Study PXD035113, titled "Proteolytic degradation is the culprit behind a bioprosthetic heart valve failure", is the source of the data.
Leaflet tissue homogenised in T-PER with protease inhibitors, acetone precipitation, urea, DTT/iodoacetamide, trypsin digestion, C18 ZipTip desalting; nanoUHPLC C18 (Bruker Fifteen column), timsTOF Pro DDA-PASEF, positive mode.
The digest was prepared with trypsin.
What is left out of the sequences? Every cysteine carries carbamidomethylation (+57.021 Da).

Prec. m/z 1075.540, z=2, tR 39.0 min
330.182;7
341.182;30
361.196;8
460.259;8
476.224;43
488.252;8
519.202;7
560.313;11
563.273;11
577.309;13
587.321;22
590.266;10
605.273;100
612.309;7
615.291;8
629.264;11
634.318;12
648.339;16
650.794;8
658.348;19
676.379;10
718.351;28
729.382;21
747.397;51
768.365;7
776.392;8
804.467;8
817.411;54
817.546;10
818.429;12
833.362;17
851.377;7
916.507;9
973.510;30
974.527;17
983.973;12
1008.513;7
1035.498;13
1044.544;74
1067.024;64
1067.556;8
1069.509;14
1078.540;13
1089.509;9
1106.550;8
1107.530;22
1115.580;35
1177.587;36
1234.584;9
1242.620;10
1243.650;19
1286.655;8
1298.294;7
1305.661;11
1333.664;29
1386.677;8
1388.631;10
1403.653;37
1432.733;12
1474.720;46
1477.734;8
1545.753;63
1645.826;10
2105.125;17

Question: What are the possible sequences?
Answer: {"ALASYVAACQAAGVVIEDWR": "99%"}

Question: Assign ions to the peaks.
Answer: 361.196 -> y(2), 476.224 -> y(3), 488.252 -> b(5)-18, 587.321 -> b(6)-18, 605.273 -> y(4), 658.348 -> b(7)-18, 676.379 -> b(7), 718.351 -> y(5), 729.382 -> b(8)-18, 747.397 -> b(8), 817.411 -> y(6), 916.507 -> y(7), 973.510 -> y(8), 1035.498 -> b(10), 1044.544 -> y(9), 1067.024 -> prec-17(2+), 1078.540 -> a(11), 1089.509 -> b(11)-17, 1106.550 -> b(11), 1115.580 -> y(10), 1177.587 -> b(12), 1234.584 -> b(13), 1243.650 -> y(11), 1305.661 -> a(14), 1333.664 -> b(14), 1403.653 -> y(12), 1432.733 -> b(15), 1474.720 -> y(13), 1545.753 -> y(14)

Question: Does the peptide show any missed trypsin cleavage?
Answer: The peptide contains none.

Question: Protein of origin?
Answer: IgGFc-binding protein (FCGBP, Q9Y6R7), residues 1922 to 1941.

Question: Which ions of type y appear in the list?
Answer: y2, y3, y4, y5, y6, y7, y8, y9, y10, y11, y12, y13 and y14.

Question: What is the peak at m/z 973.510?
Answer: The ion y(8) accounts for m/z 973.510: the last 8 residues (GVVIEDWR), charge 1+.